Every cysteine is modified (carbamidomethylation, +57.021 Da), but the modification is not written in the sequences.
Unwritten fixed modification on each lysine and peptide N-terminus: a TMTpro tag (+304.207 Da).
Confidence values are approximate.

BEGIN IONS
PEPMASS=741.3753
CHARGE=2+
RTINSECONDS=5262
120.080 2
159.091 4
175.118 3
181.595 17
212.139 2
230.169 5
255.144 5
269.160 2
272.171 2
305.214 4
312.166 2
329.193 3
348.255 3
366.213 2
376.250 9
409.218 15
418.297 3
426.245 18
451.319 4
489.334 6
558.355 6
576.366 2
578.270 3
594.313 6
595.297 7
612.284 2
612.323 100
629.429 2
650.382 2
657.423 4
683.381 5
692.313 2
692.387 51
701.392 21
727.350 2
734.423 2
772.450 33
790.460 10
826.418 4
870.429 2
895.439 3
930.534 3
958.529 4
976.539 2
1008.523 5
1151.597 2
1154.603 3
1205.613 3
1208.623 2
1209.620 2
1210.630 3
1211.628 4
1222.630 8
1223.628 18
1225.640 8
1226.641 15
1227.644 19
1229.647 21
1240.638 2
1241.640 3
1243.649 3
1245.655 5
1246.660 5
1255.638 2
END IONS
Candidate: ALS(ph)VDWPGPR 0.99
Theoretical neutral mass: 1480.7400 Da
Error: -2.7 ppm
Bond coverage: 9 of 9
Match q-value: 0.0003
Species: Mus musculus
Observed mass: 1480.736 Da
Peaks accounted for: 159.09 (imm. W), 175.12 (y(1)), 255.14 (y(2)-NH3), 272.17 (y(2)), 305.21 (intact tag), 312.17 (y(3)-NH3), 329.19 (y(3)), 348.26 (a(1)), 376.25 (b(1)), 409.22 (y(4)-NH3), 426.25 (y(4)), 489.33 (b(2)), 558.36 (b(3)-H3PO4), 595.30 (y(5)-NH3), 612.32 (y(5)), 657.42 (b(4)-H3PO4), 692.39 (p-H3PO4++), 727.35 (y(6)), 772.45 (b(5)-H3PO4), 826.42 (y(7)), 870.43 (b(5)), 895.44 (y(8)-H3PO4), 958.53 (b(6)-H3PO4), 1008.52 (y(9)-H3PO4)

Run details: Organism(s): Mus musculus. Sample details: strain: Collaborative Cross strains (mixed in multiplex); material: heart; treatment: fasted 6 hours; extract: Fe-NTA phosphopeptide enrichment; multiplexed samples: male and female mice of 58 Collaborative Cross strains plus pooled reference. The peptides come from proteins digested with trypsin. Fragmentation method: HCD.